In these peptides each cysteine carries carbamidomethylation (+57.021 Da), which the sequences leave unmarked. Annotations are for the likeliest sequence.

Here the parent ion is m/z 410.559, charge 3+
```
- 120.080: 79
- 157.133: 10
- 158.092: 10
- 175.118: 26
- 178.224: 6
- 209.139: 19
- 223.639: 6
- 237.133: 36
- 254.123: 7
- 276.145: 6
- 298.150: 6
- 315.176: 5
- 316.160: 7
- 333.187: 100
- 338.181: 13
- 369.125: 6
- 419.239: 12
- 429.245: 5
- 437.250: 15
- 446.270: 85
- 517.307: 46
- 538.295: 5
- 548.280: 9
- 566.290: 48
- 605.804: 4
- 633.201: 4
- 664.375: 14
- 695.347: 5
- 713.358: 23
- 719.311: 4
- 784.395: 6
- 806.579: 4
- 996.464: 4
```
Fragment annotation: 175.118 -> y1+ | 333.187 -> y3+ | 446.270 -> y4+ | 223.639 -> y4++ | 517.307 -> y5+ | 664.375 -> y6+ | 237.133 -> b2+ | 338.181 -> b3+ | 437.250 -> b4+ | 566.290 -> b5+ | 713.358 -> b6+ | 784.395 -> b7+ | 158.092 -> y1-NH3+ | 315.176 -> y3-H2O+ | 316.160 -> y3-NH3+ | 429.245 -> y4-NH3+ | 538.295 -> y10-NH3++ | 419.239 -> b4-H2O+ | 548.280 -> b5-H2O+ | 695.347 -> b6-H2O+ | 209.139 -> a2+ | 120.080 -> immonium F
Assignment: HVTVEFALGTR, 99%
Chemical formula: C55H88N16O16
Residues whose order the peaks leave open: H1-V2, G9-T10

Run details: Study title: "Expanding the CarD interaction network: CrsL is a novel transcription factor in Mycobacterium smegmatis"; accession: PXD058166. Species sampled: Mycolicibacterium smegmatis. Conditions of this sample: material: cells; genotype: ApeB-FLAG; treatment: anhydrotetracycline induction; dose: 10 ng/mL anhydrotetracycline; time: exponential phase (6 h); medium: Middlebrook 7H9 with 0.2% glycerol and 0.05% Tween 80; extract: anti-FLAG immunoprecipitation eluate. The proteins had been digested by trypsin. Mass spectrometer: Orbitrap Fusion Lumos. Fragmentation method: HCD.